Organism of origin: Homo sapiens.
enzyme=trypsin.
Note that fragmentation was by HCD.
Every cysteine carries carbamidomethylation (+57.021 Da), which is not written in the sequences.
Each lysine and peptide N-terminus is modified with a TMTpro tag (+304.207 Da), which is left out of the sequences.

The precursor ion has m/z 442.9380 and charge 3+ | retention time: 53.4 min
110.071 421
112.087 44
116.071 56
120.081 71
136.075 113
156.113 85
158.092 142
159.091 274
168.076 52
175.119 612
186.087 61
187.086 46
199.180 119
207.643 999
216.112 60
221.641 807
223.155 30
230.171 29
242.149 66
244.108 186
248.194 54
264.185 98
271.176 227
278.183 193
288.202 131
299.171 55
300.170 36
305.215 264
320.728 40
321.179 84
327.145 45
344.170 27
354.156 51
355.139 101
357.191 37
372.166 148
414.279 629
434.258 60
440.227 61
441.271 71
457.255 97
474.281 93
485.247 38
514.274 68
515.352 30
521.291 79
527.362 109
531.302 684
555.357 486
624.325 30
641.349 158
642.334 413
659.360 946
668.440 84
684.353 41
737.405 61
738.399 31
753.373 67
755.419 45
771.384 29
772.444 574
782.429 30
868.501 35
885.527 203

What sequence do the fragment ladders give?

Precursor record: m/z 442.9380 | charge 3+ | neutral mass 1325.792 Da.

Series: y; read from: C-terminus; start: water plus a proton (19.018):
y1 175.119: +156.101 = R
y2 288.202: +113.083 = L/I
y3 474.281: +186.079 = W
y4 531.302: +57.021 = G
y5 659.360: +128.058 = Q
y6 772.444: +113.084 = L/I
y7 885.527: +113.083 = L/I
From the last y ion to the whole peptide (MH+): 441.27 = H with the terminal +304.21

b series, N-terminal residue first, counted from a proton (1.007):
b2 555.357: +554.350 = a gap (could be H + L/I, after taking off the terminal +304.21, in either order)
b3 668.440: +113.083 = L/I

The peptide assignment is HLLQGWLR, for which the calculated mass is 1325.789 Da. Telling L from I takes more than these masses.

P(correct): 0.99
Peak labels:
- y1, 175.12
- y2, 288.20
- y3, 474.28
- y4, 531.30
- y5, 659.36
- y6, 772.44
- y7, 885.53
- b1(2+), 221.64
- b2, 555.36
- b2(2+), 278.18
- b3, 668.44
- y1-17, 158.09
- y2-17, 271.18
- y3-17, 457.26
- y4-17, 514.27
- y5-17, 642.33
- y6-17, 755.42
- y7-17, 868.50
- a1, 414.28
- a2, 527.36
- internal-QG, 186.09
- internal-GW-28, 216.11
- internal-LQ, 242.15
- internal-GW, 244.11
- internal-LQG, 299.17
- internal-WL, 300.17
- internal-GWL, 357.19
- internal-QGW, 372.17
- internal-LQGW, 485.25
- immonium H, 110.07
- immonium R-17, 112.09
- immonium W, 159.09
- tag ion, 305.22